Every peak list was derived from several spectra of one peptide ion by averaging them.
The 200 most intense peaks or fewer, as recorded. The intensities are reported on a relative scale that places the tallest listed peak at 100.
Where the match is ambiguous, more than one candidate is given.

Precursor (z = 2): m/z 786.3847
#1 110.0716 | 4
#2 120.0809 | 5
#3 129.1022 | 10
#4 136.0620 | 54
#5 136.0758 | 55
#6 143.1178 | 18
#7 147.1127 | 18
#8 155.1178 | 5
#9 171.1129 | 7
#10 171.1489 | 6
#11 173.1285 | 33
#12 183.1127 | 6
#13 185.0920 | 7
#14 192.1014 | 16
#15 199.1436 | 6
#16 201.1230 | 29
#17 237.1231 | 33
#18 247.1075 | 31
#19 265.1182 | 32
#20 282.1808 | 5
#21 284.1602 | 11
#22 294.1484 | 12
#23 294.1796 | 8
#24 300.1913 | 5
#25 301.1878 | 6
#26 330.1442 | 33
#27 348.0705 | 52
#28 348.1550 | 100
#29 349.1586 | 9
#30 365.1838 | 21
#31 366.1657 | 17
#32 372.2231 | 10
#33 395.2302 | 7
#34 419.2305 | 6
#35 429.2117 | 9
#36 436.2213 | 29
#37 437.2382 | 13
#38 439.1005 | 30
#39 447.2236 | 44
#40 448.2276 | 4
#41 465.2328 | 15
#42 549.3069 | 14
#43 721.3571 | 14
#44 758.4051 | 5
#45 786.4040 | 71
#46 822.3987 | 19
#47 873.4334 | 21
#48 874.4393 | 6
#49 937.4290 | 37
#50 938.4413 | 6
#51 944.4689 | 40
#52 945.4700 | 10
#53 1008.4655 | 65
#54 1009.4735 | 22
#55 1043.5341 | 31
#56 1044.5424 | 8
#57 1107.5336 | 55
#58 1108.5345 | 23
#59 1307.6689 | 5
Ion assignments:
147.1127  y(1) +K
294.1484  y(2) +M(+15.99)
365.1838  y(3) +A
436.2213  y(4) +A
549.3069  y(5) +I
721.3571  y(7) +GD
822.3987  y(8) +T
937.4290  y(9) +D
1008.4655  y(10) +A
1107.5336  y(11) +V
265.1182  b(2) +YT
366.1657  b(3) +T
465.2328  b(4) +V
129.1022  y(1)-H2O
301.1878  y(3)-CH4SO
372.2231  y(4)-CH4SO
758.4051  y(8)-CH4SO
873.4334  y(9)-CH4SO
944.4689  y(10)-CH4SO
1043.5341  y(11)-CH4SO
247.1075  b(2)-H2O
348.1550  b(3)-H2O
447.2236  b(4)-H2O
237.1231  a(2)
437.2382  a(4)
143.1178  internal VA-CO
171.1129  internal VA
171.1489  internal VV-CO
173.1285  internal TV-CO
183.1127  internal TV-H2O
199.1436  internal VV
201.1230  internal TV
282.1808  internal TVV-H2O
300.1913  internal TVV
136.0758  imm. Y
349.1586  b(3)-H2O M+1
448.2276  b(4)-H2O M+1
874.4393  y(9)-CH4SO M+1
938.4413  y(9) M+1
945.4700  y(10)-CH4SO M+1
1009.4735  y(10) M+1
1044.5424  y(11)-CH4SO M+1
1108.5345  y(11) M+1
First choice: YTTVVADTGDIAAM(+15.99)K
Reliability: 99%
Molecular formula: C67H110N16O25S | Cleavages seen: 12 of 14 | Protein's organism: Escherichia coli | Order taken from the database: Y1-T2, G9-D10

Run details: The sample is from Escherichia coli. MS2 fragmentation method: HCD.